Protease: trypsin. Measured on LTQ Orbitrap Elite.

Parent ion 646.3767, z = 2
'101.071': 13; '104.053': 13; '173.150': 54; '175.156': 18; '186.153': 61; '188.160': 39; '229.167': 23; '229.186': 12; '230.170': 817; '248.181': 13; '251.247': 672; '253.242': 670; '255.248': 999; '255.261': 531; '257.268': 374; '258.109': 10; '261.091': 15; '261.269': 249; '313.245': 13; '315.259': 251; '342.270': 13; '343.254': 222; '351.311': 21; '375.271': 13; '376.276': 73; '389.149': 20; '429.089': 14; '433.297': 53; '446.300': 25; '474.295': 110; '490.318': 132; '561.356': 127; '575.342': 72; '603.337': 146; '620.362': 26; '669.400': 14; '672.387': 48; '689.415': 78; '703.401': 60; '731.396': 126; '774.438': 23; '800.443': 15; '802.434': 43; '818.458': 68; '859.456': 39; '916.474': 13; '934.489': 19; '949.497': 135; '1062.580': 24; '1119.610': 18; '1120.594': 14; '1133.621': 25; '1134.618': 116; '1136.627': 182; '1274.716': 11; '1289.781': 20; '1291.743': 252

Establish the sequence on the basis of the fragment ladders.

Precursor m/z 646.3767 at 2+ works out to 1290.739 Da neutral mass.

y series read C-terminus first; origin at water plus a proton (19.018):
y1 376.276: +357.258 = K(+229.16)
y2 433.297: +57.021 = G
y3 490.318: +57.021 = G
y4 561.356: +71.038 = A
y5 689.415: +128.059 = Q
y6 818.458: +129.043 = E
y7 949.497: +131.039 = M
From the final y ion to the whole peptide (MH+): 342.25 = L/I with the terminal +229.16

b series | from N-terminus | start H+ (1.007):
b1 343.254: +342.247 = L/I with the terminal +229.16
b2 474.295: +131.041 = M
b3 603.337: +129.042 = E
b4 731.396: +128.059 = Q
b5 802.434: +71.038 = A
b6 859.456: +57.022 = G
b7 916.474: +57.018 = G
What is left from the last b ion to MH+ less water: 357.26 = K(+229.16)

The peptide [+229.1629]-IMEQAGGK[+229.1629] is the match, with a theoretical mass of 1290.737 Da. The mass differences alone cannot distinguish L from I.

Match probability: 99%
Peak annotations: 230.17 intact tag; 1291.74 p; 315.26 a_1; 343.25 b_1; 603.34 b_3; 949.50 y_7; 490.32 y_3; 561.36 y_4; 731.40 b_4; 474.30 b_2; 689.42 y_5; 376.28 y_1; 575.34 a_3; 818.46 y_6; 703.40 a_4; 433.30 y_2; 672.39 y_5-17; 802.43 b_5; 859.46 b_6; 446.30 a_2; 774.44 a_5; 389.15 int MEQ; 800.44 y_6-18; 101.07 imm. Q; 916.47 b_7; 104.05 imm. M